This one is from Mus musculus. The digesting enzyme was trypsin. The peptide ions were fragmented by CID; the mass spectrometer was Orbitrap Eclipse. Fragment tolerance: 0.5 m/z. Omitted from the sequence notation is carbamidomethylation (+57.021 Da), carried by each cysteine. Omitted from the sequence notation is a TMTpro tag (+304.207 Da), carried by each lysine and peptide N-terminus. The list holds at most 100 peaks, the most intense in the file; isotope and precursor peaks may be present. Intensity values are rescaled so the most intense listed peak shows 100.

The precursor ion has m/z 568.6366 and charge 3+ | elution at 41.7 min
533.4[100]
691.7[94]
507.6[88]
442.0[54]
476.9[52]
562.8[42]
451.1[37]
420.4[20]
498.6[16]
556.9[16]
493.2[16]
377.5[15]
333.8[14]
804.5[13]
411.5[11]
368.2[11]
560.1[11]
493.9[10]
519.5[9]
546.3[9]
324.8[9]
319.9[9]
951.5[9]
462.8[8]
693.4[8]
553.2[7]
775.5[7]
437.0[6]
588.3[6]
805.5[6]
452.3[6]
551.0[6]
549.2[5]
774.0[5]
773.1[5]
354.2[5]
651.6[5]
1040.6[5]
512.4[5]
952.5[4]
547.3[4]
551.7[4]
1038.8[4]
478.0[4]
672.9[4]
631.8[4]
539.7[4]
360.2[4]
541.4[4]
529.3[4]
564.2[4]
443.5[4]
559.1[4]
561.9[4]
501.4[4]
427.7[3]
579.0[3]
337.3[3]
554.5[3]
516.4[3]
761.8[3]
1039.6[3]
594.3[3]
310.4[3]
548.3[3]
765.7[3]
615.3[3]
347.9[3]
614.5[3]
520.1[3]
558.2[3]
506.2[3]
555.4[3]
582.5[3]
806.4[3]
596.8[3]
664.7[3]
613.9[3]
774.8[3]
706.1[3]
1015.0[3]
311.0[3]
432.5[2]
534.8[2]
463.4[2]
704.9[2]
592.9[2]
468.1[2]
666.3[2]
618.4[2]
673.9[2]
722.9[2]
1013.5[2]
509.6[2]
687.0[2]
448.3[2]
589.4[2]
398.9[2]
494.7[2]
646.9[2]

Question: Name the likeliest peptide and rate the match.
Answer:
  HSHSFLPFSGGAR (99%)

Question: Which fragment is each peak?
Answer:
360.2 y4
594.3 y6
804.5 y8
951.5 y9
529.3 b2
333.8 b3++
377.5 b4++
451.1 b5++
507.6 b6++
498.6 b6-H2O++
442.0 b1 or b5-H2O++
562.8 prec-H2O+++
805.5 y8 isotope
952.5 y9 isotope